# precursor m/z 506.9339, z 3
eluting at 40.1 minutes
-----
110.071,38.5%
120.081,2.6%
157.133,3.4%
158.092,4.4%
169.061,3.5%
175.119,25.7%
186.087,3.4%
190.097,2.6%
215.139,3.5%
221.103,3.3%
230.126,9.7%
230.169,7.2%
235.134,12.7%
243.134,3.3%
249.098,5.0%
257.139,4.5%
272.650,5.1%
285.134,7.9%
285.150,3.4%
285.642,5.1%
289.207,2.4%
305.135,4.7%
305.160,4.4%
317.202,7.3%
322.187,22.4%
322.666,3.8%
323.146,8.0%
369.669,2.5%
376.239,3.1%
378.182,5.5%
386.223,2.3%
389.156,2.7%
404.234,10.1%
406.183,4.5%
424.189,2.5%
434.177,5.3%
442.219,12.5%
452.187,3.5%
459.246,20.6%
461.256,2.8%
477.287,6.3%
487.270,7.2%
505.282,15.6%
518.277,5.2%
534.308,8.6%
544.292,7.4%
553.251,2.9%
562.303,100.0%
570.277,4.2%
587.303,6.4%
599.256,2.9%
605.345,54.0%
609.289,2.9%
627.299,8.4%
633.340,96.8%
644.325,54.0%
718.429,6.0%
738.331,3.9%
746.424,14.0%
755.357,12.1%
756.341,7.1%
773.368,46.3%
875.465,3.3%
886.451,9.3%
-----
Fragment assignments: 110.071 = immonium H, 120.081 = immonium F, 158.092 = y1-NH3, 175.119 = y1, 186.087 = internal GQ, 215.139 = internal LE-CO, 230.126 = y3++, 230.169 = intact tag, 243.134 = internal LE, 257.139 = internal HF-CO, 285.134 = internal HF, 285.642 = y4-NH3++, 289.207 = a1, 305.160 = y2-NH3, 317.202 = b1, 322.187 = y2, 322.666 = y5++, 323.146 = internal GQH, 376.239 = a2, 378.182 = y6-H2O++, 386.223 = b2-H2O, 404.234 = b2, 442.219 = y3-NH3, 452.187 = internal EGQH, 459.246 = y3, 477.287 = a3, 487.270 = b3-H2O, 505.282 = b3, 534.308 = a4, 544.292 = b4-H2O, 562.303 = b4, 570.277 = y4-NH3, 587.303 = y4, 605.345 = a5, 627.299 = y5-NH3, 633.340 = b5, 644.325 = y5, 718.429 = a6, 746.424 = b6, 755.357 = y6-H2O, 756.341 = y6-NH3, 773.368 = y6, 875.465 = b7, 886.451 = y7
Possible peptides:
1. (+229.16)-SSTGALEGQHFR, very high
Modifications: a TMT 6/10/11-plex tag on the N-terminus; Precursor error: +0.6 ppm; Intensity explained: 89%; Neutral mass: 1517.780 Da; Order taken from the database: none

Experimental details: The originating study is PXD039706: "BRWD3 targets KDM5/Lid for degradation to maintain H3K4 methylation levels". Source organism: Drosophila melanogaster. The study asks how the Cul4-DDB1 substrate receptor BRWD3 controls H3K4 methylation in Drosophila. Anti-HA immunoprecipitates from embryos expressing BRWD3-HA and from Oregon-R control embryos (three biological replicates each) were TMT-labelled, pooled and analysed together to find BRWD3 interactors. The sample: material: embryos; time: 18-24 h after egg laying; extract: anti-HA immunoprecipitation; mixed conditions: BRWD3-HA IP and Oregon-R control IP, 3 replicates each. Protease: trypsin. The instrument was Orbitrap Fusion, and the fragmentation method was HCD.